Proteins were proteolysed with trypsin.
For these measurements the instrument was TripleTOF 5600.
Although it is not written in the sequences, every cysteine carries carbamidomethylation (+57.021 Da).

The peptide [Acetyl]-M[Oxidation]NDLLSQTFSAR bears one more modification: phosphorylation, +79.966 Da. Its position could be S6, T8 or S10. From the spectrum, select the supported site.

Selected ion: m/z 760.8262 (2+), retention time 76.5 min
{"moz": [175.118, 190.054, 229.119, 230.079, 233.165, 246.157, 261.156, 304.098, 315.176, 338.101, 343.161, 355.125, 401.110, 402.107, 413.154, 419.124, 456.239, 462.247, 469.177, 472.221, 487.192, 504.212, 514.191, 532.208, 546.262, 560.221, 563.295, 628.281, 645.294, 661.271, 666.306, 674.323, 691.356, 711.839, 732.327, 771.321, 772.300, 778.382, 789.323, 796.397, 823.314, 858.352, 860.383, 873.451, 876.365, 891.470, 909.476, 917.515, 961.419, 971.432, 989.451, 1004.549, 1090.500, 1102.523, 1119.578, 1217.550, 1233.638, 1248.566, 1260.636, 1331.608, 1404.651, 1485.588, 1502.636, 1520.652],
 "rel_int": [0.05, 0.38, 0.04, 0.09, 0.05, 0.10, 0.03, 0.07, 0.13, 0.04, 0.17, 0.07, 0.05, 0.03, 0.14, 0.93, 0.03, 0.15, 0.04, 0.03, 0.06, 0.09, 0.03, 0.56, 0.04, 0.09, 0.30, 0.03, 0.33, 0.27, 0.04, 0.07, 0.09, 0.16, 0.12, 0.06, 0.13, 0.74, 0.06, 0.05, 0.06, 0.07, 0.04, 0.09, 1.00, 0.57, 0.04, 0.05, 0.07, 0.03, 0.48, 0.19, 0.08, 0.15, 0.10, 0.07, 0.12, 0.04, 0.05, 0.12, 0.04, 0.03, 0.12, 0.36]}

Assigned site S10: [Acetyl]-M[Oxidation]NDLLSQTFS[Phospho]AR. Agreement with y3 at 413.154, y4 at 560.221 and b8 at 961.419 is found for S10 but not for T8. The modification must be on S10, not on S6, to fit y3 at 413.154, y5 at 661.271 and b6 at 732.327.

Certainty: 99%
Marked peaks: [(175.118, "y1"), (190.054, "b1"), (229.119, "int. DL"), (230.079, "int. ND"), (246.157, "y2"), (304.098, "b2"), (315.176, "y3-98"), (343.161, "int. NDL"), (355.125, "b3-64"), (401.110, "b3-18"), (413.154, "y3"), (419.124, "b3"), (462.247, "y4-98"), (504.212, "a4"), (514.191, "b4-18"), (532.208, "b4"), (560.221, "y4"), (563.295, "y5-98"), (645.294, "b5"), (661.271, "y5"), (666.306, "y11^2+"), (691.356, "y6-98"), (711.839, "prec-98^2+"), (732.327, "b6"), (771.321, "y6-18"), (772.300, "y6-17"), (778.382, "y7-98"), (789.323, "y6"), (858.352, "y7-18"), (860.383, "b7"), (876.365, "y7"), (891.470, "y8-98"), (961.419, "b8"), (971.432, "y8-18"), (989.451, "y8"), (1004.549, "y9-98"), (1090.500, "b9-18"), (1102.523, "y9"), (1119.578, "y10-98"), (1217.550, "y10"), (1233.638, "y11-98"), (1248.566, "b11-98"), (1331.608, "y11"), (1520.652, "prec")]